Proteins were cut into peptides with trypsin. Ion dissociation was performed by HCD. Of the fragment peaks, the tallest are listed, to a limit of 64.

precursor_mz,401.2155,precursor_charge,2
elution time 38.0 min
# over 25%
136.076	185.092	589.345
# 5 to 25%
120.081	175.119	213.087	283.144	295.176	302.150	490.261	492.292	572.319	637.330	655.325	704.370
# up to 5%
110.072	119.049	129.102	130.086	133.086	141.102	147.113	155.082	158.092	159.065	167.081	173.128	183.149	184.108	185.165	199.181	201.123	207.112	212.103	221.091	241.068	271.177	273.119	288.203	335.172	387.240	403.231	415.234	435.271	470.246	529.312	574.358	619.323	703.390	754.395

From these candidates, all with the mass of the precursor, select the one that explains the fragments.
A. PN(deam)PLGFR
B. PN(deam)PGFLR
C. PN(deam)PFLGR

PN(deam)PGFLR, listed as B.

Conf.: 0.99
Peak labels: 175.119 (y1), 288.203 (y2), 435.271 (y3), 492.292 (y4), 589.345 (y5), 295.176 (y5^2), 704.370 (y6), 213.087 (b2), 158.092 (y1-17), 271.177 (y2-17), 572.319 (y5-17), 185.092 (a2), 155.082 (internal PG), 302.150 (internal PGF), 415.234 (internal PGFL), 120.081 (immonium F)